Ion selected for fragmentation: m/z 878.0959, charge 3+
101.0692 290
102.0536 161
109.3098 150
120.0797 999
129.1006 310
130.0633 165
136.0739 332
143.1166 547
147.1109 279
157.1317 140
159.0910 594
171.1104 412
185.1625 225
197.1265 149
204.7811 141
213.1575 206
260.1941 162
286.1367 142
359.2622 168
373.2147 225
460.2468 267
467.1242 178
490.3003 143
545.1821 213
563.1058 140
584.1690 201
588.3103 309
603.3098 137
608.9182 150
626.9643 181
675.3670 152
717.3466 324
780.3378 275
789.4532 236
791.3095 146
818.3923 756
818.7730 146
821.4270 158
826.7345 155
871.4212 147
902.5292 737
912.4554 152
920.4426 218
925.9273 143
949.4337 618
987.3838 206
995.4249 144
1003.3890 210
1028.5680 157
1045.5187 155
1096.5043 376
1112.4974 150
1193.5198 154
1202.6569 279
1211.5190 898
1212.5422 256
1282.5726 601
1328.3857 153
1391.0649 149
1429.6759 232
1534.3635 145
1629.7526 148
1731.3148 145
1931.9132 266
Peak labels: 373.2147 [y3 +PTR]; 460.2468 [y4 +S]; 588.3103 [y5 +Q]; 717.3466 [y6 +E]; 818.3923 [y7 +T]; 949.4337 [y8 +M]; 1096.5043 [y9 +F]; 1211.5190 [y10 +D]; 1282.5726 [y11 +A]; 490.3003 [b4]; 789.4532 [b7 +GEL]; 902.5292 [b8 +I]; 1202.6569 [b10 +WN]; 675.3670 [b11^2+ +F]; 1193.5198 [y10-H2O]; 1112.4974 [y19-NH3^2+]; 286.1367 [internal-VGE]; 101.0692 [imm(Q)]; 102.0536 [imm(E)]; 120.0797 [imm(F)]; 136.0739 [imm(Y)]; 159.0910 [imm(W)]
Peptide candidates:
1. KYVVGELIWNFADFMTEQSPTR at M+1 (confidence 0.70)
2. KYVVGELIWN[+0.9840]FADFMTEQSPTR (confidence 0.20)
Protein match: Beta-glucuronidase (GUSB, P08236) | Protein positions: 579-600 | Taxon: Homo sapiens | Observed mass: 2631.266 Da (M+1 peak)

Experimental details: Sampled organism(s): Homo sapiens. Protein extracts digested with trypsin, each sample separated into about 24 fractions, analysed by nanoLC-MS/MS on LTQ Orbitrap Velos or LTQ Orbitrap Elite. Protease for the digest: trypsin. Spectra were acquired by HCD fragmentation.